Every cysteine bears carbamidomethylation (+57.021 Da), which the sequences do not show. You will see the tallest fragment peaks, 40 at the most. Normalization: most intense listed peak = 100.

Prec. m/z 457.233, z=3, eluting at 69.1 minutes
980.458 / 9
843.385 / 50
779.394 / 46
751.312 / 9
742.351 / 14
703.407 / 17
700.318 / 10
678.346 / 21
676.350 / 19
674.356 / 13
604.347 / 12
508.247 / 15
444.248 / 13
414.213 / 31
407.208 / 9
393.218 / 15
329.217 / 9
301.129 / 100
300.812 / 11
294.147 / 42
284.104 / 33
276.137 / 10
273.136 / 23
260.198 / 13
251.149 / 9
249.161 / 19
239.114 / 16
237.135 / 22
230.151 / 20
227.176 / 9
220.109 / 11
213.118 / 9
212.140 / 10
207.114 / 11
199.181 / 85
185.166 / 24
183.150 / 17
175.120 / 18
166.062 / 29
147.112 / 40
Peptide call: IIYHTSFDVM[Oxidation]K, 0.99
Mods: oxidation on M10
Molecular formula: C63H96N14O18S
Share of listed intensity explained: 48%
Cleavages seen: 8 of 10
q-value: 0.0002
Annotation:
| m/z | ion |
|---|---|
| 147.11 | y1 |
| 199.18 | a2 |
| 227.18 | b2 |
| 230.15 | y2-CH4SO |
| 276.14 | y2-H2O |
| 294.15 | y2 |
| 329.22 | y3-CH4SO |
| 393.22 | y3 |
| 414.21 | IYH internal |
| 444.25 | y4-CH4SO |
| 508.25 | y4 |
| 678.35 | y6-CH4SO |
| 742.35 | y6 |
| 779.39 | y7-CH4SO |
| 843.39 | y7 |
| 980.46 | y8 |

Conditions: Species sampled: Rattus norvegicus. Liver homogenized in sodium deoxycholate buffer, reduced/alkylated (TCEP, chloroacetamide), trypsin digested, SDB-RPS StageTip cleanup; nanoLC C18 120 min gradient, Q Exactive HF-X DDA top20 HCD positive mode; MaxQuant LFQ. Sample details: strain: Sprague-Dawley; material: liver; treatment: disulfiram; dose: 100 mg/kg body weight; medium: standard diet; time: 12 weeks. The peptides result from digestion with trypsin. For these spectra the fragmentation method was HCD.